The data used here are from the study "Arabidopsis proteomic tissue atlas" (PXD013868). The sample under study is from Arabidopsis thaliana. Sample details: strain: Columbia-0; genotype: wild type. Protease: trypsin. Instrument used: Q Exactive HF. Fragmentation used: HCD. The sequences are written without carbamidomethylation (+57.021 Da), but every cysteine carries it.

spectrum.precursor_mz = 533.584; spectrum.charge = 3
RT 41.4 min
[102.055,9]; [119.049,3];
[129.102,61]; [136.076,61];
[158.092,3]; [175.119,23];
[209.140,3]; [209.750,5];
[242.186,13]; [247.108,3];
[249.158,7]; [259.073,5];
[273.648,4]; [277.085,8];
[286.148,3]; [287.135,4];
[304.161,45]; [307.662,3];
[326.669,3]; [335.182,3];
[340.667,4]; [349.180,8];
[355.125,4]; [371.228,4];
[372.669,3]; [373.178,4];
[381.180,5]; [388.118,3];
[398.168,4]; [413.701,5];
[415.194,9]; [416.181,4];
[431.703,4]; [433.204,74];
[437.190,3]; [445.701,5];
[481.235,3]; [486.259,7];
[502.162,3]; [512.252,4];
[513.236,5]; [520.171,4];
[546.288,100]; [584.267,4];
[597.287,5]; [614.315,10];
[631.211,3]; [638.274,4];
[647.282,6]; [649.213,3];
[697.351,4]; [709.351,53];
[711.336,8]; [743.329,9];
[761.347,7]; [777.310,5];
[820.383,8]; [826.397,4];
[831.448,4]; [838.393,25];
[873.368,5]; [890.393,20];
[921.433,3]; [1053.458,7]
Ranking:
1. LKEDQM[Oxidation]EYIEER (0.50)
2. LKEDQM[Oxidation]EYLEER (0.50)
I/L variants: identical fragment masses.
Precursor neutral mass: 1597.730 Da
Annotated peaks, taking the likeliest candidate: 102.055 Imm-E | 136.076 Imm-Y | 158.092 y(1)-NH3 | 175.119 y(1) | 242.186 b(2) | 259.073 int M[Oxidation]E-H2O | 273.648 y(4)++ | 277.085 int M[Oxidation]E | 286.148 y(2)-H2O | 287.135 y(2)-NH3 | 304.161 y(2) | 307.662 b(5)++ | 371.228 b(3) | 372.669 b(6)-NH3++ | 381.180 b(6)++ | 415.194 y(3)-H2O | 416.181 y(3)-NH3 | 433.204 y(3) | 437.190 b(7)-NH3++ | 445.701 b(7)++ | 486.259 b(4) | 512.252 parent-CH4SO+++ | 520.171 int EDQM[Oxidation] | 546.288 y(4) | 597.287 b(5)-NH3 | 614.315 b(5) | 697.351 b(6)-CH4SO | 709.351 y(5) | 743.329 y(11)++ | 761.347 b(6) | 820.383 y(6)-H2O | 826.397 b(7)-CH4SO | 838.393 y(6) | 873.368 b(7)-NH3 | 890.393 b(7) | 921.433 y(7)-CH4SO | 1053.458 b(8)